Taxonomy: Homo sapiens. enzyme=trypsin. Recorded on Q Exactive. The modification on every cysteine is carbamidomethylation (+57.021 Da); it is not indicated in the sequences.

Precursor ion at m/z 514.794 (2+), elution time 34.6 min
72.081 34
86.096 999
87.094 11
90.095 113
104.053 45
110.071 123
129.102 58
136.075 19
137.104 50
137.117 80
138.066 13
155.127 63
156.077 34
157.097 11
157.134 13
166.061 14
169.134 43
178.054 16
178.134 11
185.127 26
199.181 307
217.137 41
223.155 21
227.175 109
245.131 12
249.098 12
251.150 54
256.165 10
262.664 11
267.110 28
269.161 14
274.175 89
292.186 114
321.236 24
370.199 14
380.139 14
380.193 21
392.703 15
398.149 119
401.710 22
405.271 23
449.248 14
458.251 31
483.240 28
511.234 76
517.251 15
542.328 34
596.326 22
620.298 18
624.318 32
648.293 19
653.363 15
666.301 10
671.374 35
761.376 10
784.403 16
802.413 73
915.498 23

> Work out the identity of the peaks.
[(155.13, "y1 +K[Label:13C(6)15N(2)]"), (292.19, "y2 +H"), (405.27, "y3 +I"), (542.33, "y4 +H"), (671.37, "y5 +E"), (802.41, "y6 +M"), (401.71, "y6^2+"), (915.50, "y7 +L"), (458.25, "y7^2+"), (227.18, "b2 +IL"), (624.32, "b5 +MEH"), (137.12, "y1-H2O"), (274.18, "y2-H2O"), (653.36, "y5-H2O"), (784.40, "y6-H2O"), (392.70, "y6-H2O^2+"), (449.25, "y7-H2O^2+"), (199.18, "a2"), (596.33, "a5"), (217.14, "LM-CO internal"), (223.16, "HI-CO internal"), (245.13, "LM internal"), (249.10, "EH-H2O internal"), (251.15, "HI internal"), (267.11, "EH internal"), (380.14, "MEH-H2O internal"), (380.19, "EHI internal"), (398.15, "MEH internal"), (511.23, "LMEH internal"), (517.25, "EHIH internal"), (86.10, "L/I immonium"), (104.05, "M immonium"), (110.07, "H immonium")]

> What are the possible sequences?
ILMEHIHK[Label:13C(6)15N(2)] (99%)

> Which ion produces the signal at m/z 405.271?
The ion y3 accounts for m/z 405.271: the last 3 residues (IHK), charge 1+.

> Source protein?
Large ribosomal subunit protein eL19 (RPL19, P84098), residues 137 to 144.